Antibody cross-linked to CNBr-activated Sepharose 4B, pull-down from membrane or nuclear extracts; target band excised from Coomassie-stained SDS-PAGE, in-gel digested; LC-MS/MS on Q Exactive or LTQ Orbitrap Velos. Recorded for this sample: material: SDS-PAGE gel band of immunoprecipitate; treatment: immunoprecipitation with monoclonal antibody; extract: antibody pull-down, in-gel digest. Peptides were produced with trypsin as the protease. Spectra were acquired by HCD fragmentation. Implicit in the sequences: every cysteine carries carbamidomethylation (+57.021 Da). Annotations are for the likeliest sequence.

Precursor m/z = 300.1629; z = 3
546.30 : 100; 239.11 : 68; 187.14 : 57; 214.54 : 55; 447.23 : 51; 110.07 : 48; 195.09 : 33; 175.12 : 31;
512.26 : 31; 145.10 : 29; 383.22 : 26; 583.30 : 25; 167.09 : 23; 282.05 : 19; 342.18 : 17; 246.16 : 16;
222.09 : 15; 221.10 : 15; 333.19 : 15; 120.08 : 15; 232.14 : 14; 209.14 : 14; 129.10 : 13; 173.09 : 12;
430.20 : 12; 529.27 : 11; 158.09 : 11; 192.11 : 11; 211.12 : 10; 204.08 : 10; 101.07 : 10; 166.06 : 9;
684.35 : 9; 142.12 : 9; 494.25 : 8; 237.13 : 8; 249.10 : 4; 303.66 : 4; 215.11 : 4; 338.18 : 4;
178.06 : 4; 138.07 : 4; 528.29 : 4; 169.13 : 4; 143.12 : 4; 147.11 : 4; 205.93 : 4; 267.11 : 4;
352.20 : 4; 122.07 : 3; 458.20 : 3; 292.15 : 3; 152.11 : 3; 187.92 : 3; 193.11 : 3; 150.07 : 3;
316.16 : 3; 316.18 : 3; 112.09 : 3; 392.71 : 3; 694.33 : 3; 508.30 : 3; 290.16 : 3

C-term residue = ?
R, arginine.

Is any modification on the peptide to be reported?
The answer is no.

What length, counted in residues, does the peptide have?
Residues: 8.

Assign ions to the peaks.
Imm-H 110.07; Imm-R-NH3 112.09; y1-NH3 158.09; y1 175.12; a2 187.14; y3++ 192.11; y2 246.16; y5++ 292.15; y3 383.22; y4-H2O 494.25; y4 512.26; y5 583.30; y6 684.35

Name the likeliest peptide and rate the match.
- TLTAEHAR [0.99]

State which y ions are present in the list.
y1, y2, y3, y4, y5 and y6.